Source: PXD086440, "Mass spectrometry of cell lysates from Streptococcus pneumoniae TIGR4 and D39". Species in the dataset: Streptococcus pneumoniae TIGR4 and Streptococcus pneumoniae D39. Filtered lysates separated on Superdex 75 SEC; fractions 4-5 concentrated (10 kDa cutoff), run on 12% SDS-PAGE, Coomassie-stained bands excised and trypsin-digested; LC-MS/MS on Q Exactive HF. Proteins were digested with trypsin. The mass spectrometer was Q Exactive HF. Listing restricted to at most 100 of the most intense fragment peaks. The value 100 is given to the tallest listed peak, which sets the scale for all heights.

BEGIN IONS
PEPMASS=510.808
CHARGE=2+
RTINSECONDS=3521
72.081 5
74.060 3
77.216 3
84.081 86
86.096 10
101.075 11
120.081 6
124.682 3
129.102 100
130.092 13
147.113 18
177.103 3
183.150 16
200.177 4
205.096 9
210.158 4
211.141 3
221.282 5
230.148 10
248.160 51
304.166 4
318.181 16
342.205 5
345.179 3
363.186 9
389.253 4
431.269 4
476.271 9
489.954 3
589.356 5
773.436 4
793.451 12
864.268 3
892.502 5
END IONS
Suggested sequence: KVGFLLDTK
Conf.: 99%
Chemical formula: C48H81N11O13 | Share of listed intensity explained: 82% | Cleavages seen: 7 of 8 | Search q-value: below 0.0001 | Protein match: Pyruvate kinase (pyk, A0A0H2ZQE0) | Organism: Streptococcus pneumoniae | Precursor neutral mass: 1019.601 Da | Stretches of unproven order: G3-F4
Peaks accounted for: 72.08 (Imm-V), 74.06 (Imm-T), 84.08 (Imm-K-NH3), 86.10 (Imm-L/I), 120.08 (Imm-F), 129.10 (y_1-H2O), 147.11 (y_1), 200.18 (a_2), 210.16 (b_2-H2O), 211.14 (b_2-NH3), 230.15 (y_2-H2O), 248.16 (y_2), 304.17 (internal VGF), 318.18 (internal GFL), 342.21 (internal LLD), 345.18 (y_3-H2O), 363.19 (y_3), 476.27 (y_4), 589.36 (y_5), 793.45 (y_7), 892.50 (y_8)